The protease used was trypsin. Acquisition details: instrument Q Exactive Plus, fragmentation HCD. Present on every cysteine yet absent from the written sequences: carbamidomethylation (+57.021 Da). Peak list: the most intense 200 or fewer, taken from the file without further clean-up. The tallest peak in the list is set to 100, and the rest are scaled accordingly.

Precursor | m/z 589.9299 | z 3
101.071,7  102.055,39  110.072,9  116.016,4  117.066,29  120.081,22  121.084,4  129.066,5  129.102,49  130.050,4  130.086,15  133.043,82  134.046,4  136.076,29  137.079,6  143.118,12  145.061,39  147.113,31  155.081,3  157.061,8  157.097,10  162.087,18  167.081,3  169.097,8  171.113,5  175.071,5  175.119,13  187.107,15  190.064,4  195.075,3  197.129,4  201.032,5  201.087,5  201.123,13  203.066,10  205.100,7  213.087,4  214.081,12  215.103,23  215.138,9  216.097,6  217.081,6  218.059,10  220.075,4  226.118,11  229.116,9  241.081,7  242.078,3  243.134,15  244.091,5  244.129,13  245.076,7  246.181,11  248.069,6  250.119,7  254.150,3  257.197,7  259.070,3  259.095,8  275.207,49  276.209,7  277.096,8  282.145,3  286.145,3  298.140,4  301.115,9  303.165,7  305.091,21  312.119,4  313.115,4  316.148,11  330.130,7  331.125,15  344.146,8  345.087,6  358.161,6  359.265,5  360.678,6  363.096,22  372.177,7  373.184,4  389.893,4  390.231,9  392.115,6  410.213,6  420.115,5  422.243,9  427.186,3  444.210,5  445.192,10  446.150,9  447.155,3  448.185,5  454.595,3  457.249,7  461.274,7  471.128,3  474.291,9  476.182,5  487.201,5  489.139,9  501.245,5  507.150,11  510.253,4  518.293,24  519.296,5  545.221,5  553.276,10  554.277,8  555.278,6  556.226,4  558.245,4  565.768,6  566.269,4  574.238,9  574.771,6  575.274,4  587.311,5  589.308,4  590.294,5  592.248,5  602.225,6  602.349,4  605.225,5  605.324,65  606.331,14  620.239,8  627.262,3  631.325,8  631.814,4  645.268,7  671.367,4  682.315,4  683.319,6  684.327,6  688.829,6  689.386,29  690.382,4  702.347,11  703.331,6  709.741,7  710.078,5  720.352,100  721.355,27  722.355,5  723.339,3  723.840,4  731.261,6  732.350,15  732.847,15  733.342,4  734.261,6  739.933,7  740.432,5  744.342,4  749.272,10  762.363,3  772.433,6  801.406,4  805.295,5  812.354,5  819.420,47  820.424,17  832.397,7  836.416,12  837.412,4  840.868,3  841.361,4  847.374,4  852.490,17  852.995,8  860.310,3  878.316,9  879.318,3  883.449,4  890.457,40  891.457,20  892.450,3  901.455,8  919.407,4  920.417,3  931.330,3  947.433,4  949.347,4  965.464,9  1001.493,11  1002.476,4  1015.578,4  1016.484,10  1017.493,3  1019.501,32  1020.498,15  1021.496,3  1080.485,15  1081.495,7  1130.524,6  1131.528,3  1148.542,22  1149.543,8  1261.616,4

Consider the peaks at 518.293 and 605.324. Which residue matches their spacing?
Measured gap 87.031 versus residue mass 87.032: a match to serine (S).

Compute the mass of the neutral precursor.
Subtract 1.00728 from the m/z and multiply the result by 3: 1766.768 Da.

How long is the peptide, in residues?
Length: 17 residues.

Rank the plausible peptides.
SGCSDLEEAVDSGADKK
ID confidence: 99%
Could also be: none found

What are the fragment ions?
101.071 (int GA-CO) | 102.055 (Imm-E) | 117.066 (a(2)) | 129.066 (int GA) | 129.102 (y(1)-H2O) | 130.086 (y(1)-NH3) | 133.043 (Imm-C(cam)) | 134.046 (Imm-C(cam) M+1) | 143.118 (int AV-CO) | 145.061 (b(2)) | 147.113 (y(1)) | 171.113 (int AV) | 175.071 (int SD-CO) | 187.107 (y(3)-NH3++) | 190.064 (int GC-CO) | 201.087 (int EA) | 201.123 (int DL-CO) | 203.066 (int SD) | 215.103 (int VD) | 215.138 (int LE-CO) | 216.097 (int SGA) | 218.059 (int GC) | 220.075 (int CS-CO) | 229.116 (int DL) | 243.134 (int LE) | 244.091 (int GAD) | 244.129 (int DK) | 248.069 (int CS) | 257.197 (y(2)-H2O) | 275.207 (y(2)) | 276.209 (y(2) M+1) | 277.096 (a(3)) | 298.140 (int SDL-H2O) | 303.165 (y(6)++) | 305.091 (b(3)) | 312.119 (int EEA-H2O) | 316.148 (int SDL) | 330.130 (int EEA) | 331.125 (int DSGA) | 345.087 (int CSD-H2O) | 358.161 (int DLE) | 360.678 (y(7)++) | 363.096 (int CSD) | 372.177 (int LEE) | 390.231 (y(3)) | 410.213 (y(8)++) | 420.115 (int GCSD) | 445.192 (int SDLE) | 461.274 (y(4)) | 476.182 (int CSDL) | 487.201 (int DLEE) | 489.139 (b(5)-H2O) | 501.245 (y(10)-H2O++) | 507.150 (b(5)) | 510.253 (y(10)++) | 518.293 (y(5)) | 519.296 (y(5) M+1) | 565.768 (y(11)-H2O++) | 566.269 (y(11)-H2O++ M+1) | 574.771 (y(11)++) | 575.274 (y(11)++ M+1) | 587.311 (y(6)-H2O) | 602.225 (b(6)-H2O) | 605.324 (y(6)) | 606.331 (y(6) M+1) | 620.239 (b(6)) | 688.829 (y(13)++) | 702.347 (y(7)-H2O) | 703.331 (y(7)-NH3) | 720.352 (y(7)) | 721.355 (y(7) M+1) | 722.355 (y(7) M+2) | 723.339 (y(14)-H2O++) | 723.840 (y(14)-NH3++) | 731.261 (b(7)-H2O) | 732.350 (y(14)++) | 732.847 (y(14)++ M+1) | 733.342 (y(14)++ M+2) | 749.272 (b(7)) | 801.406 (y(8)-H2O) | 812.354 (y(15)++) | 819.420 (y(8)) | 820.424 (y(8) M+1) | 840.868 (y(16)++) | 860.310 (b(8)-H2O) | 878.316 (b(8)) | 879.318 (b(8) M+1) | 890.457 (y(9)) | 891.457 (y(9) M+1) | 949.347 (b(9)) | 1001.493 (y(10)-H2O) | 1002.476 (y(10)-NH3) | 1019.501 (y(10)) | 1020.498 (y(10) M+1) | 1021.496 (y(10) M+2) | 1130.524 (y(11)-H2O) | 1131.528 (y(11)-H2O M+1) | 1148.542 (y(11)) | 1149.543 (y(11) M+1) | 1261.616 (y(12))

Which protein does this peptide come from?
Golgi-specific brefeldin A-resistance guanine nucleotide exchange factor 1 (GBF1, Q92538), residues 660 to 676.